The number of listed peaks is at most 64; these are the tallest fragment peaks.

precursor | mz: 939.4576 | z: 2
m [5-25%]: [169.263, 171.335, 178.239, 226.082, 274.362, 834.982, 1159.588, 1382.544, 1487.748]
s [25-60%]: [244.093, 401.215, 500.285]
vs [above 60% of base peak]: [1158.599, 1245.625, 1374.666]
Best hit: ENFLESPFLWDVPER
Probability: 0.99
Other possibilities: none in contention
Mods: none
Precursor error: +0.6 ppm
Intensity explained: 80%
Bonds covered: 7 of 14
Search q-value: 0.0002
Taxon: Trichoplusia ni
Observed mass: 1876.901 Da
Residues the ladder does not order: E1-N2, P7-D11, P13-R15
Peak labels:
  1158.599 y9
  1245.625 y10
  1374.666 y11
  244.093 b2
  401.215 y3
  500.285 y4
  1487.748 y12
  226.082 b2-H2O

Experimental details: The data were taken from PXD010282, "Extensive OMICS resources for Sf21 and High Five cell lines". Species in the dataset: Spodoptera frugiperda and Trichoplusia ni. The proteins underwent trypsin digestion. Fragment m/z values are singly charged equivalents where a charge could be assigned, and as recorded otherwise.